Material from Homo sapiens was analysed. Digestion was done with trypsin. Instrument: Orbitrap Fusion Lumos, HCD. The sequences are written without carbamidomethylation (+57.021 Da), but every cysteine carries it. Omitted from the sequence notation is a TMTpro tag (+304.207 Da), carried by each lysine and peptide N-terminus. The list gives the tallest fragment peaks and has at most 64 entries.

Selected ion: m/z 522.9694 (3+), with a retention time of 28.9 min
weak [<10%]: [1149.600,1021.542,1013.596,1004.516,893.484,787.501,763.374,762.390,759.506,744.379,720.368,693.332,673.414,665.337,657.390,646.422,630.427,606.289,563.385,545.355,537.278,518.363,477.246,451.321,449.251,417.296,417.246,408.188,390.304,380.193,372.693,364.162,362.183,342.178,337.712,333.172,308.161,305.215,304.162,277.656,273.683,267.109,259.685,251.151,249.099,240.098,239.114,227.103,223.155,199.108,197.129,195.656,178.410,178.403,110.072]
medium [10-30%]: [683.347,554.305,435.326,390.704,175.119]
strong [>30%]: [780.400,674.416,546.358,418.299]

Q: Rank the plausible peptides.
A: LQQLPEHLER
Conf.: confident
Close rivals: none close

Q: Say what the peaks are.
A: Imm-H = 110.072, y1 = 175.119, int PE-CO = 199.108, int HL-CO = 223.155, int PE = 227.103, int EH-CO = 239.114, int EH-H2O = 249.099, int HL = 251.151, int EH = 267.109, y4 2+ = 277.656, y2 = 304.162, whole tag = 305.215, y5-H2O 2+ = 333.172, y5 2+ = 342.178, int EHL-H2O = 362.183, int PEH = 364.162, int EHL = 380.193, a1 = 390.304, y6 2+ = 390.704, y3 = 417.246, b1 = 418.299, int LPEH = 477.246, a2 = 518.363, y4-NH3 = 537.278, b2 = 546.358, y4 = 554.305, int PEHLE = 606.289, a3 = 646.422, b3-NH3 = 657.390, y5-H2O = 665.337, b3 = 674.416, y5 = 683.347, a4 = 759.506, y6-H2O = 762.390, y6-NH3 = 763.374, y6 = 780.400, b4 = 787.501, y7 = 893.484, y8-NH3 = 1004.516, b6 = 1013.596, y8 = 1021.542, y9 = 1149.600

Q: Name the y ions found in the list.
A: y1, y2, y3, y4, y5, y6, y7, y8 and y9.